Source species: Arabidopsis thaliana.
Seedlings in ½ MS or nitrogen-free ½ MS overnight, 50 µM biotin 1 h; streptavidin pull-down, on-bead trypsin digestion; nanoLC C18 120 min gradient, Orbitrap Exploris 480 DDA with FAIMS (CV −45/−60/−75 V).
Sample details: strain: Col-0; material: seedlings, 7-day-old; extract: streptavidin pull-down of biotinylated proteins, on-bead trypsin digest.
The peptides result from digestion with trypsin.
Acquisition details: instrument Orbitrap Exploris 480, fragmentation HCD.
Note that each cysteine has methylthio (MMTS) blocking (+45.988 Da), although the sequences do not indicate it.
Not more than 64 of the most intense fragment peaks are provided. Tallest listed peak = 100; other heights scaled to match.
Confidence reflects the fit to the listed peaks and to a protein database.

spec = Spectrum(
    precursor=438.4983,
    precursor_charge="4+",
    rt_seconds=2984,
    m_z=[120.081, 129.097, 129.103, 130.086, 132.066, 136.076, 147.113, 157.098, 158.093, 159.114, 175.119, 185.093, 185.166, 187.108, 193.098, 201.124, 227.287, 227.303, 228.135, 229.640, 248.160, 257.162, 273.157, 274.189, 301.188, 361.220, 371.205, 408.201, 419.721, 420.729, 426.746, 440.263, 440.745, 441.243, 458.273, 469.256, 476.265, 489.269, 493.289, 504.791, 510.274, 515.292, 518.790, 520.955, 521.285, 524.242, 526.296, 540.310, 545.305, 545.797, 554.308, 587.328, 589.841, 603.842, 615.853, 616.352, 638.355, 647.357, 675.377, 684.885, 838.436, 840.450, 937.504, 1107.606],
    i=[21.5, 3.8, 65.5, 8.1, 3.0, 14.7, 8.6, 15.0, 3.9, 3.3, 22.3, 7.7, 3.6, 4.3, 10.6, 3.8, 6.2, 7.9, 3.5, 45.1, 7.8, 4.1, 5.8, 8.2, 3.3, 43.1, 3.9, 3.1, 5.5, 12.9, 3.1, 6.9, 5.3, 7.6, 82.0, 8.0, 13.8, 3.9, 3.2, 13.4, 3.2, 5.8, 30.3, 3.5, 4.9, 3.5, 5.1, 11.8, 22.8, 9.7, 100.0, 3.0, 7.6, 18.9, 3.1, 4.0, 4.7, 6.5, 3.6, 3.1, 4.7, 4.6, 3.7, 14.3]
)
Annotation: 129.10 a2; 136.08 immonium Y; 157.10 b2; 158.09 y1-NH3; 159.11 internal-VS-CO; 175.12 y1; 185.09 internal-SP; 187.11 internal-VS; 228.14 internal-LN; 229.64 y4++; 257.16 y2-NH3; 273.16 y5++; 274.19 y2; 361.22 y3; 371.21 y13++++; 420.73 b7++; 440.26 y4-H2O; 441.24 y4-NH3; 458.27 y4; 469.26 b8++; 493.29 a5; 510.27 b9-NH3++; 518.79 b9++; 521.29 b5; 526.30 b15+++; 545.31 y5; 545.80 b10-NH3++; 554.31 b10++; 603.84 b11++; 615.85 y11++; 616.35 y11++ M+1; 638.36 b12-H2O++; 647.36 b12++; 675.38 y12-H2O++; 840.45 b7; 937.50 b8; 1107.61 b10
Top hit: GVLNHYRPVAVSPSVR
Match probability: 99%
Elemental formula: C78H127N25O21 | Calculated monoisotopic mass: 1749.9638 Da | Mass error: +0.1 ppm | Backbone bonds with an ion: 12 of 15 | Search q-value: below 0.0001 | Order not shown by the fragments: G1-V2, N4-H5, Y6-R7